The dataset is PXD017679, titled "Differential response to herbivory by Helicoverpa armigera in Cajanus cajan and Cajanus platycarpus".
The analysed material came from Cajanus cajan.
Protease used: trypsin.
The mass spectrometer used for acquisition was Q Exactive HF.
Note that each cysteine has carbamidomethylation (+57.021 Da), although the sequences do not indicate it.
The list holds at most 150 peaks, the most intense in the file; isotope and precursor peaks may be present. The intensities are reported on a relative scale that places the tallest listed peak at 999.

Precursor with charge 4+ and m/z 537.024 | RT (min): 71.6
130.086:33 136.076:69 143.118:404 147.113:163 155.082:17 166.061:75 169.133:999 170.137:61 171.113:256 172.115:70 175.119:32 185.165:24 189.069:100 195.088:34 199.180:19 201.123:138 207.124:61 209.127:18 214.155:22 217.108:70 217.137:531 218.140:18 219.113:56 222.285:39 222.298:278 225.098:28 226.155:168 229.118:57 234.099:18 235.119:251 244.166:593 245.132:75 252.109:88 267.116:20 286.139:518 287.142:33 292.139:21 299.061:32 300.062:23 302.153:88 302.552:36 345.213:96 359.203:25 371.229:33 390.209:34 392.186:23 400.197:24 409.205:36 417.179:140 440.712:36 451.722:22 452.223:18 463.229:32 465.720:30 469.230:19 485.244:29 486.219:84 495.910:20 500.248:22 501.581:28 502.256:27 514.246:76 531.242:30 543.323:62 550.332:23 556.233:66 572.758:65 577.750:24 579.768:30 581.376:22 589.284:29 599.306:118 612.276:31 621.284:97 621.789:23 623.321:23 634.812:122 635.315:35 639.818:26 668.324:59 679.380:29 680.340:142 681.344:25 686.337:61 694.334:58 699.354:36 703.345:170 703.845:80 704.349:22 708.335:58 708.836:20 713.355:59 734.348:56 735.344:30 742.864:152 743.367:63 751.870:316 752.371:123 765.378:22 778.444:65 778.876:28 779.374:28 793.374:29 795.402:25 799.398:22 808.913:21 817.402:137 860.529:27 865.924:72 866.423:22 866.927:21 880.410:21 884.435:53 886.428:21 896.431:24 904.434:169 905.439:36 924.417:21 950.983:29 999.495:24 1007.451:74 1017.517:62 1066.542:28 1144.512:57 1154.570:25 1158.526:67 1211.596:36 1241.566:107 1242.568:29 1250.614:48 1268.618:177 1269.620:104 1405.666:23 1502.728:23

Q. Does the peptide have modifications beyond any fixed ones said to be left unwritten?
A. No reportable modification.

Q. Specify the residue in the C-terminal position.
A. Lysine (K)

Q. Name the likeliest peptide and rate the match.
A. IMGLDLPHGGHLSHGFMTPK
Confidence in the match: near certain

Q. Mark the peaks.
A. 130.086 y_1-NH3 | 147.113 y_1 | 217.137 a_2 | 218.140 a_2 isotope | 226.155 y_2-H2O | 244.166 y_2 | 245.132 b_2 | 252.109 internal HGG | 286.139 internal GLD | 287.142 internal GLD isotope | 292.139 internal PHG | 302.153 b_3 | 345.213 y_3 | 400.197 y_7-H2O++ | 409.205 y_7++ | 417.179 internal MGLD | 463.229 internal DLPH | 469.230 y_13+++ | 486.219 internal PHGGH | 501.581 y_14+++ | 599.306 internal PHGGHL | 623.321 y_5 | 634.812 y_12++ | 635.315 y_12++ isotope | 680.340 y_6 | 681.344 y_6 isotope | 694.334 y_13-H2O++ | 703.345 y_13++ | 703.845 y_13++ isotope | 704.349 y_13++ 2nd isotope | 742.864 y_14-H2O++ | 743.367 y_14-H2O++ isotope | 751.870 y_14++ | 752.371 y_14++ isotope | 799.398 y_7-H2O | 817.402 y_7 | 865.924 y_16++ | 866.423 y_16++ isotope | 866.927 y_16++ 2nd isotope | 886.428 y_8-H2O | 904.434 y_8 | 905.439 y_8 isotope | 950.983 y_18++ | 1017.517 y_9 | 1154.570 y_10 | 1211.596 y_11 | 1250.614 y_12-H2O | 1268.618 y_12 | 1269.620 y_12 isotope | 1405.666 y_13 | 1502.728 y_14